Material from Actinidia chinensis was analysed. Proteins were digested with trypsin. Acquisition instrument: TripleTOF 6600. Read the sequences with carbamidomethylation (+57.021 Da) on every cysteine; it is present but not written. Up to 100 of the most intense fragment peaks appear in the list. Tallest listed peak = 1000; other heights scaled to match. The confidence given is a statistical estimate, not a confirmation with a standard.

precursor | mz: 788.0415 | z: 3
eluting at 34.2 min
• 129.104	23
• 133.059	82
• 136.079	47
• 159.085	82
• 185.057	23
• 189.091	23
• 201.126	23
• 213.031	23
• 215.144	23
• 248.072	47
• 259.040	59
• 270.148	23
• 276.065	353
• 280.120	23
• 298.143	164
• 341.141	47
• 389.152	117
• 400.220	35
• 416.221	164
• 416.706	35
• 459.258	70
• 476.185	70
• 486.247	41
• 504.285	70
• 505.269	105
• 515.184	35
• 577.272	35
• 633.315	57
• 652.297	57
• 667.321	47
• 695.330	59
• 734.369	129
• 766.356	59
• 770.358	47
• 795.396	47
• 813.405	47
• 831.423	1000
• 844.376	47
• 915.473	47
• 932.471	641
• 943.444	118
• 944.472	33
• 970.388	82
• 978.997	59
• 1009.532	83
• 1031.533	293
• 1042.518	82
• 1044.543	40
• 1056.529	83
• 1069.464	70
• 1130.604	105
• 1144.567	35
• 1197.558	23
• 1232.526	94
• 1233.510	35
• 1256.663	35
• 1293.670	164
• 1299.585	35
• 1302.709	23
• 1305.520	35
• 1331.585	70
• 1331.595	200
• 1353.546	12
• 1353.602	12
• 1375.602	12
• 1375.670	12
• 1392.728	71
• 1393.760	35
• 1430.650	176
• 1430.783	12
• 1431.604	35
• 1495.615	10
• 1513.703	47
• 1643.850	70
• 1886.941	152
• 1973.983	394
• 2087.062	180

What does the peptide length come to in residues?
The peptide has 21 residues.

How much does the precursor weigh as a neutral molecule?
2361.103 Da, which is the difference m/z − 1.00728 multiplied by 3.

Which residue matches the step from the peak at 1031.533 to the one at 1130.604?
Gap 99.071: valine (V), residue mass 99.068.

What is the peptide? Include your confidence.
DCLSGWGGHVYVVTPTEVTER
ID confidence: 99%

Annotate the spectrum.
[(504.285, "y(4)"), (633.315, "y(5)"), (734.369, "y(6)"), (831.423, "y(7)"), (416.221, "y(7)++"), (932.471, "y(8)"), (1031.533, "y(9)"), (1130.604, "y(10)"), (1293.670, "y(11)"), (1392.728, "y(12)"), (1643.850, "y(15)"), (915.473, "y(16)++"), (1886.941, "y(17)"), (1973.983, "y(18)"), (2087.062, "y(19)"), (276.065, "b(2)"), (389.152, "b(3)"), (476.185, "b(4)"), (970.388, "b(9)"), (1069.464, "b(10)"), (1232.526, "b(11)"), (1331.585, "b(12)"), (1430.650, "b(13)"), (766.356, "b(14)++"), (813.405, "y(7)-H2O"), (515.184, "b(5)-H2O"), (1513.703, "b(14)-H2O"), (248.072, "a(2)")]